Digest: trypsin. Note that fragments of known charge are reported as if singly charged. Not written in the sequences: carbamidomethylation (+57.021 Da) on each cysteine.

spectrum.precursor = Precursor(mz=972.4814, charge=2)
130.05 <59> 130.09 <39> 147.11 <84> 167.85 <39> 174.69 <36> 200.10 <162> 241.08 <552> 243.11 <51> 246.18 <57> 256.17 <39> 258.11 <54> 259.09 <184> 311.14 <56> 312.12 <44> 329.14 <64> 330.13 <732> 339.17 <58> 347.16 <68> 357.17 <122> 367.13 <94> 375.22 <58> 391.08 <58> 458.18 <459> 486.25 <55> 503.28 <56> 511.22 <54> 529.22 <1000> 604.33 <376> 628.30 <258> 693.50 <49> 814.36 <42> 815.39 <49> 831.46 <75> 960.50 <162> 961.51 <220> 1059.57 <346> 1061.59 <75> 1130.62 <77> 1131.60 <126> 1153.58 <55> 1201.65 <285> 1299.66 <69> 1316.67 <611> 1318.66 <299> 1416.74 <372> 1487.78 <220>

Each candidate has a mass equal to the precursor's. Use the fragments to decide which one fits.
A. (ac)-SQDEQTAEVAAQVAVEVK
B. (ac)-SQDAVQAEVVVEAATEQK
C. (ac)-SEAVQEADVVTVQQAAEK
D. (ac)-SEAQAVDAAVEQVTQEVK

Answer: D
The b and y ions that match come to 5 for A, 3 for B, 4 for C and 18 for D.

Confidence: very high, 99%
Peak annotations: 529.22 is b5 | 330.13 is b3 | 1316.67 is y12 | 241.08 is b2-H2O | 458.18 is b4 | 604.33 is y5 | 1059.57 is y9 | 1201.65 is y11 | 628.30 is b6 | 259.09 is b2 | 200.10 is internal AQ | 960.50 is y8 | 357.17 is internal VEQ | 147.11 is y1 | 1130.62 is y10 | 831.46 is y7 | 1299.66 is y12-NH3 | 329.14 is internal EAQ | 130.05 is b1 | 375.22 is y3 | 339.17 is internal VEQ-H2O | 246.18 is y2 | 503.28 is y4 | 311.14 is internal EAQ-H2O | 486.25 is y4-NH3 | 258.11 is internal EQ | 511.22 is b5-H2O | 312.12 is b3-H2O | 814.36 is b8 | 130.09 is y1-NH3